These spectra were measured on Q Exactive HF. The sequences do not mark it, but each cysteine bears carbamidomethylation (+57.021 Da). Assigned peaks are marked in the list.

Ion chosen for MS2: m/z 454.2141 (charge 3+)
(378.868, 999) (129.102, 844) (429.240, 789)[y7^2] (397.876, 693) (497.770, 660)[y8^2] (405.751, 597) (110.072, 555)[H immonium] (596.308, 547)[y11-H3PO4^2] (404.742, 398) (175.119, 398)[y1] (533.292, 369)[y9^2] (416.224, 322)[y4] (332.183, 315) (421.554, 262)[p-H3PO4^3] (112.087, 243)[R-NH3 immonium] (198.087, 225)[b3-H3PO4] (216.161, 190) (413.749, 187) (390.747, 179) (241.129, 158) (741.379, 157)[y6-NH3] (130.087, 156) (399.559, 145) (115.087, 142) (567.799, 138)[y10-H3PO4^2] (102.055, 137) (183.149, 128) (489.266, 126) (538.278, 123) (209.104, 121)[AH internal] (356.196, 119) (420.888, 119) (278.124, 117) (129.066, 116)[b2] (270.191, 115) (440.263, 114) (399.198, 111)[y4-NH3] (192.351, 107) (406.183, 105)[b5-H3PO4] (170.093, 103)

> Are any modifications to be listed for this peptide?
Yep: phosphorylation on S3.

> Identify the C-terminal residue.
Arginine (R).

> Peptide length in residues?
12 residues in total.

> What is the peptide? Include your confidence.
1) AGS[+79.9663]AHVWRPGSR | 0.99

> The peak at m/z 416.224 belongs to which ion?
You are looking at y4 at m/z 416.224, which corresponds to the last 4 residues (PGSR), charge 1+.